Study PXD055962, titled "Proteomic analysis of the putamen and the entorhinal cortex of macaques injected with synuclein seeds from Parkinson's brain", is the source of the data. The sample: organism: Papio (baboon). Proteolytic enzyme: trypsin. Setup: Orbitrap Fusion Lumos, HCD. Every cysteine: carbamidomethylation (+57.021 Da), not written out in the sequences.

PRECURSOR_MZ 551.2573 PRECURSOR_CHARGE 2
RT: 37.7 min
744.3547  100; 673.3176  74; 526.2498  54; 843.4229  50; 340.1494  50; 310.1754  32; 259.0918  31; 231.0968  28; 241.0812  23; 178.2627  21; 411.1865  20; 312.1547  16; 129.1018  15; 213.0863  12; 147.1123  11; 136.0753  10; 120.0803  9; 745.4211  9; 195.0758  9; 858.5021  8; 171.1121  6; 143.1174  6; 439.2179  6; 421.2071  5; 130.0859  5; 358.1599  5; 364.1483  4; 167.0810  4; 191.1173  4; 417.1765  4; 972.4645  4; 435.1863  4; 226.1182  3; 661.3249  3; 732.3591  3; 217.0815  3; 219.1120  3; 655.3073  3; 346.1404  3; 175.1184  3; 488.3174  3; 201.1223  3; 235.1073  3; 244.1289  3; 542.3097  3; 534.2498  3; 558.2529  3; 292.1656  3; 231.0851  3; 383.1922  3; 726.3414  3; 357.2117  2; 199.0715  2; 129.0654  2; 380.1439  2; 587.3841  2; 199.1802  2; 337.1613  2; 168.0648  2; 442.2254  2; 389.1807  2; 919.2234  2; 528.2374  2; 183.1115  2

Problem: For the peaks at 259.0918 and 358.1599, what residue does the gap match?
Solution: The gap amounts to 99.0681; the matching residue is valine (V) at residue mass 99.0684.

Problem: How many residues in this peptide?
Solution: Peptide length = 9 residues.

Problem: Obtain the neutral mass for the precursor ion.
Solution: The expression (m/z − 1.00728) × 2 evaluates to 1100.500 Da.

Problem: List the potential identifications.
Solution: EEVAFSEYK (99%)

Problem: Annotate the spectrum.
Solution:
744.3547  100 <y6>; 673.3176  74 <y5>; 526.2498  54 <y4>; 843.4229  50 <y7>; 340.1494  50 <b3-H2O>; 310.1754  32 <y2>; 259.0918  31 <b2>; 231.0968  28 <a2>; 241.0812  23 <b2-H2O>; 178.2627  21 <?>; 411.1865  20 <b4-H2O>; 312.1547  16 <?>; 129.1018  15 <y1-H2O>; 213.0863  12 <?>; 147.1123  11 <y1>; 136.0753  10 <Y immonium>; 120.0803  9 <F immonium>; 745.4211  9 <?>; 195.0758  9 <?>; 858.5021  8 <?>; 171.1121  6 <int(VA)>; 143.1174  6 <int(VA-CO)>; 439.2179  6 <y3>; 421.2071  5 <y3-H2O>; 130.0859  5 <y1-NH3>; 358.1599  5 <b3>; 364.1483  4 <int(FSE)>; 167.0810  4 <?>; 191.1173  4 <int(AF-CO)>; 417.1765  4 <?>; 972.4645  4 <y8>; 435.1863  4 <int(AFSE)>; 226.1182  3 <?>; 661.3249  3 <?>; 732.3591  3 <?>; 217.0815  3 <int(SE)>; 219.1120  3 <int(AF)>; 655.3073  3 <y5-H2O>; 346.1404  3 <int(FSE-H2O)>; 175.1184  3 <?>; 488.3174  3 <?>; 201.1223  3 <?>; 235.1073  3 <int(FS)>; 244.1289  3 <?>; 542.3097  3 <?>; 534.2498  3 <?>; 558.2529  3 <b5-H2O>; 292.1656  3 <y2-H2O>; 231.0851  3 <?>; 383.1922  3 <?>; 726.3414  3 <y6-H2O>; 357.2117  2 <?>; 199.0715  2 <int(SE-H2O)>; 129.0654  2 <?>; 380.1439  2 <int(SEY)>; 587.3841  2 <?>; 199.1802  2 <?>; 337.1613  2 <y5++>; 168.0648  2 <?>; 442.2254  2 <?>; 389.1807  2 <?>; 919.2234  2 <?>; 528.2374  2 <?>; 183.1115  2 <?>

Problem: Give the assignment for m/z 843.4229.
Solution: The ion y7 gives the peak at m/z 843.4229; it corresponds to the last 7 residues (VAFSEYK), charge 1+.